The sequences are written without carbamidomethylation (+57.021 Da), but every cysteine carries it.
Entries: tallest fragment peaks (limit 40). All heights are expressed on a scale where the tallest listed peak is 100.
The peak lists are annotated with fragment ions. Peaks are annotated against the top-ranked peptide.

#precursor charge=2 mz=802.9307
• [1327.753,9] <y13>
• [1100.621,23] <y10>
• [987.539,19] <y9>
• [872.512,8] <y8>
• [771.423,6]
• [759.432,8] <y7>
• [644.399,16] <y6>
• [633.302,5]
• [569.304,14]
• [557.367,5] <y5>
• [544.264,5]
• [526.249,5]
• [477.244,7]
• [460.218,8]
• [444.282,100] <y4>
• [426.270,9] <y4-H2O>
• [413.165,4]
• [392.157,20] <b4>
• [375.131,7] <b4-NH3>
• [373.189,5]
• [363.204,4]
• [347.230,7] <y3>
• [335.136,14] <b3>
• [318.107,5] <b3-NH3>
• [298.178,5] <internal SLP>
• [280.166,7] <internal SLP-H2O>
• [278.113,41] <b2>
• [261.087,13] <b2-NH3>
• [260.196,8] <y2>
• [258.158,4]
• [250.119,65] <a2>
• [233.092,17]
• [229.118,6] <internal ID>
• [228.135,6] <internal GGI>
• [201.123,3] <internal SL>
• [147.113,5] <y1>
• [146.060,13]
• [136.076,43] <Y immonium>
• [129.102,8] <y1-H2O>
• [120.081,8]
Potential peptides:
- NYGGIIDLDSLPSLK (99%)
Monoisotopic mass: 1603.8457 Da | Mass error: +0.7 ppm | Neutral mass: 1603.847 Da | Residues whose order the peaks leave open: N1-Y2

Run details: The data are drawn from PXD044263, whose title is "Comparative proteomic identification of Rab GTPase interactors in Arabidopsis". This sample is of Arabidopsis thaliana origin. Sample conditions: strain: Col-0; material: roots; treatment: naphthyl acetic acid; dose: 5 µM; time: 3 days after treatment (17 days growth); medium: 0.3x Murashige and Skoog, 1% sucrose, liquid; extract: anti-GFP co-immunoprecipitation of crosslinked microsomes. Digestion protease: trypsin. The data come from Q Exactive.